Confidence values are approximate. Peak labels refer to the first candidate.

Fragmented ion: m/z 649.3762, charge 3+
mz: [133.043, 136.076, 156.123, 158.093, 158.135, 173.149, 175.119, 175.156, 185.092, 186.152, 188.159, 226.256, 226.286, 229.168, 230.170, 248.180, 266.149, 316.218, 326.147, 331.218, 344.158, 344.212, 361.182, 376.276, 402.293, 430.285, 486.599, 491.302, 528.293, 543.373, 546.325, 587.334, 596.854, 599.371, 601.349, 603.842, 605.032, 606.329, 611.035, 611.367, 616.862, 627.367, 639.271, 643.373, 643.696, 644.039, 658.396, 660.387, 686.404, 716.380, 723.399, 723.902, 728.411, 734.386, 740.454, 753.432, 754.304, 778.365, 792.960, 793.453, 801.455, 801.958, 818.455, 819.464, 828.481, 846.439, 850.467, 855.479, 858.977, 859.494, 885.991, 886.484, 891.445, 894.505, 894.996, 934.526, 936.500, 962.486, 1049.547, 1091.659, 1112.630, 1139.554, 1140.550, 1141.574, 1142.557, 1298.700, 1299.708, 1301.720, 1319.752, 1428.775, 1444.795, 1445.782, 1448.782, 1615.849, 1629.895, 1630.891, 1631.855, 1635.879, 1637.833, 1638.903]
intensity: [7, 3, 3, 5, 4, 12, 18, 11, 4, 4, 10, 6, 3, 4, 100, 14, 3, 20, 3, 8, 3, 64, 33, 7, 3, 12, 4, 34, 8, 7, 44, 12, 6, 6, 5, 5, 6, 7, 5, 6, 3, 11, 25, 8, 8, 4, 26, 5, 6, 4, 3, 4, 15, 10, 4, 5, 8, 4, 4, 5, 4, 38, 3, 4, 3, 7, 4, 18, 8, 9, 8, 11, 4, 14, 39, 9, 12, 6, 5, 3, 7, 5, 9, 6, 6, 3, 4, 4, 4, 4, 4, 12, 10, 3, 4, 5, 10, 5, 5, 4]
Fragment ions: y2 = 491.302, y3 = 606.329, y4 = 734.386, y5 = 1091.659, y5 2+ = 546.325, y6 2+ = 603.842, y7 = 1319.752, y7 2+ = 660.387, y9 2+ = 753.432, y10 2+ = 801.958, b1 = 344.212, b3 = 528.293, b4 = 627.367, b5 = 740.454, b6 = 855.479, b9 2+ = 728.411, y4-H2O = 716.380, y10-H2O 2+ = 792.960, y10-NH3 2+ = 793.453, a1 = 316.218, a4 = 599.371, precursor-H2O 3+ = 643.373, precursor-NH3 3+ = 643.696, internal-DK[TMT6plex]Q = 601.349, tag ion = 230.170
Shortlist:
* [TMT6plex]-NPSVIDK[TMT6plex]QDK[TMT6plex]D (confident, 99%)
Theoretical neutral mass: 1945.1089 Da; Precursor error: -1.1 ppm; Share of listed intensity explained: 43%; Bond coverage: 9 of 10; Source protein: Complex I assembly factor TIMMDC1, mitochondrial (TIMMDC1, Q9NPL8); Residues: 275-285

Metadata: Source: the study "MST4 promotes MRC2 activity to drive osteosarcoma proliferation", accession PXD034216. The analysed material came from Homo sapiens. Cleaved with trypsin. The mass spectrometer used was Orbitrap Fusion, with HCD as the fragmentation method.